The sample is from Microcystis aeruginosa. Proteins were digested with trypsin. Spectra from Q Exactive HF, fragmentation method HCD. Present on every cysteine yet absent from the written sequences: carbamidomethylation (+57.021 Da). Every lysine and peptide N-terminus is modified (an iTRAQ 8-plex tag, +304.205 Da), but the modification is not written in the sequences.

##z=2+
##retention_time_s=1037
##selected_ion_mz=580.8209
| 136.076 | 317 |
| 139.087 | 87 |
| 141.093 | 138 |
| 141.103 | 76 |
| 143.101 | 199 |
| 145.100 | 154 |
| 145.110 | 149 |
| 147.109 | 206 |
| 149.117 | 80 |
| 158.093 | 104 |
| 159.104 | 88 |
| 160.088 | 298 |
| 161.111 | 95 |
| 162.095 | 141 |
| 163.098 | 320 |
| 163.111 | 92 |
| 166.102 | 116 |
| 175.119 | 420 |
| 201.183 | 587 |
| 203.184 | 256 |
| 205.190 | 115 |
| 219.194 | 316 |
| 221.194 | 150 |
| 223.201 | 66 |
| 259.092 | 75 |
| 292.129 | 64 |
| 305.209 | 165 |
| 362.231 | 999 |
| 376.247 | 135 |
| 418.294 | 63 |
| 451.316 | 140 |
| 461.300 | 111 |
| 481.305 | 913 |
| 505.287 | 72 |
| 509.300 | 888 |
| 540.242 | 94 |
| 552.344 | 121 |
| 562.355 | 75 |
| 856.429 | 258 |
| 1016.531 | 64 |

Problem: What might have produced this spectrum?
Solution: GVYQAYR
Confidence: fairly high
Other possibilities: -

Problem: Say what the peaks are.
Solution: 175.119 y1, 362.231 b1, 461.300 b2, 158.093 y1-NH3, 136.076 immonium Y